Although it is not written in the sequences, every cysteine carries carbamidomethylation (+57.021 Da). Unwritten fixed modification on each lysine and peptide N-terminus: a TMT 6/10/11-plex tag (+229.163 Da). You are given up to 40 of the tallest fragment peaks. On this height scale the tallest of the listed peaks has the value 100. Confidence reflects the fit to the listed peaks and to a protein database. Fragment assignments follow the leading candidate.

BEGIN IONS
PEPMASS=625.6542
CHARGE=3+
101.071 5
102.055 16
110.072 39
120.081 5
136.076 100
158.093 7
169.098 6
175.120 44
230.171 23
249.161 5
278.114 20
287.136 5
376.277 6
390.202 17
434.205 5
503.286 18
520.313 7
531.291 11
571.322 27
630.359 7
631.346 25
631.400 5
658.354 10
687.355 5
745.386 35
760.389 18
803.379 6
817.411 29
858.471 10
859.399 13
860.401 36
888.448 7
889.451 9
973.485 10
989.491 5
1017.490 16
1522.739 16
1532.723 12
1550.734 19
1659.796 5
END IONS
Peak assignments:
mz,ion
175.12,y1
571.32,y5
658.35,y6
745.39,y7
858.47,y8
390.20,b1
503.29,b2
631.35,b3
760.39,b4
817.41,b5
888.45,b6
1017.49,b7
158.09,y1-NH3
287.14,y2-NH3
989.49,a7
169.10,internal-PA
101.07,immonium Q
102.06,immonium E
230.17,cleaved tag
Best hit: CLQEGAEISSPAVER - confident
Modifications: only the fixed ones
Elemental formula: C75[13C]4H132N21[15N]O28S
Theoretical neutral mass: 1873.9407 Da
Precursor mass error: +0.1 ppm
Share of listed intensity explained: 48%
Order not fixed by the main ion series: P11-E14

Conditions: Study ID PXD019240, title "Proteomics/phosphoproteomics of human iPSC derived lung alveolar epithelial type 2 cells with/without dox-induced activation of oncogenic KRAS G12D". Organism of origin: Homo sapiens. The sample: strain: iPSC line with NKX2-1 GFP and SFTPC tdTomato reporters; material: iPSC-derived alveolar epithelial type 2 cells; genotype: doxycycline-inducible KRAS G12D in AAVS1; extract: whole proteome; tmt mix: doxycycline vs vehicle. The digest was prepared with trypsin. Spectra from Q Exactive HF-X. Note that fragments of known charge are reported as if singly charged.